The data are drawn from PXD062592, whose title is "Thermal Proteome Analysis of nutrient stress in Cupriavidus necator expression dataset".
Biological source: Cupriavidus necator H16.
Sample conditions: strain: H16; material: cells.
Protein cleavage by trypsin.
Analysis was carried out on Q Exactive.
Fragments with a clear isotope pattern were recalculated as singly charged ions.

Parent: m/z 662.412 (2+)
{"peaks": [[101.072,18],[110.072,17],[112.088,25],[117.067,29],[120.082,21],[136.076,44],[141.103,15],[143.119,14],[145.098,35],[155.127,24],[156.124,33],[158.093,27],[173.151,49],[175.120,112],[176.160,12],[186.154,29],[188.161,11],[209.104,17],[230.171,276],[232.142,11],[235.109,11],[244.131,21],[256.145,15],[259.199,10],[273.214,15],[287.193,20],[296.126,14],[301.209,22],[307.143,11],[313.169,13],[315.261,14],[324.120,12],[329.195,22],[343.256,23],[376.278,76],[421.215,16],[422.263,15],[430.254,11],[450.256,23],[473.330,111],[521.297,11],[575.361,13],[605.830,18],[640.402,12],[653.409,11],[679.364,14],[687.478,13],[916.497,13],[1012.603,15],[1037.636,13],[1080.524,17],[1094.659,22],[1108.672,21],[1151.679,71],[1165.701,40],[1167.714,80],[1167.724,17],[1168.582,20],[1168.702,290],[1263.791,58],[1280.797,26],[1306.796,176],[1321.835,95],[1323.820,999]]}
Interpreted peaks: 175.12: y1 +R | 1037.64: y7 | 287.19: b1 +(tmt)-G | 450.26: b2 +Y | 521.30: b3 +A | 679.36: b5 +GT | 575.36: b7²⁺ +IK(tmt) | 158.09: y1-NH3 | 259.20: a1 | 422.26: a2 | 653.41: precursor-H2O²⁺ | 1323.82: precursor | 112.09: Imm-R-NH3 | 136.08: Imm-Y | 230.17: tag ion
Sequences that fit: {"(tmt)-GYAGTIK(tmt)R": "90%"}
Mods: a TMT 6/10/11-plex tag on the N-terminus and a TMT 6/10/11-plex tag on K7
Theoretical neutral mass: 1322.8076 Da
Share of listed intensity explained: 48%
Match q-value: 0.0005
From protein: Large ribosomal subunit protein uL3 (rplC, Q0K619)
Position in protein: 120-127
Species: Cupriavidus necator
Observed mass: 1322.809 Da
Residues whose order the peaks leave open: G4-T5, I6-K7